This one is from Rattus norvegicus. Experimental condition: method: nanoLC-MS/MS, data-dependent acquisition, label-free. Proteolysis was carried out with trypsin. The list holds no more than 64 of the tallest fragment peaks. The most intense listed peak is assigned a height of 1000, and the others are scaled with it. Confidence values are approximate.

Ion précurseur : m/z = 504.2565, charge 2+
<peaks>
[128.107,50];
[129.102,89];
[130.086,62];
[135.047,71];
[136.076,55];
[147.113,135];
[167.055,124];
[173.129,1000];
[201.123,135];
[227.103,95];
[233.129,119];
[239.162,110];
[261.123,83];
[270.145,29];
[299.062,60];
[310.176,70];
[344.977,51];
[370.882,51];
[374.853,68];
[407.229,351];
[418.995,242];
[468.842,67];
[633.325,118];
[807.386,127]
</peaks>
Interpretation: SLSSPEPYK (prob. 99%)
Modifications: none | Molecular formula: C45H70N10O16 | Monoisotopic mass: 1006.4971 Da | Explained intensity: 73% | Backbone bonds with an ion: 5 of 8 | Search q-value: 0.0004 | Source protein: Complement factor D (Cfd, P32038) | Location: 85-93 | Taxon: Rattus norvegicus | Cleavage: one end was not made by the enzyme | Order taken from the database: S1-L2, P5-E6
Peak identities: a2+ 173.13 | y3+ 407.23 | b2+ 201.12 | y1+ 147.11 | y7+ 807.39 | int PY-CO 233.13 | y5+ 633.33 | int PE 227.10 | y1-H2O+ 129.10 | int PY 261.12 | y2+ 310.18 | y1-NH3+ 130.09 | imm Y 136.08 | b3-H2O+ 270.15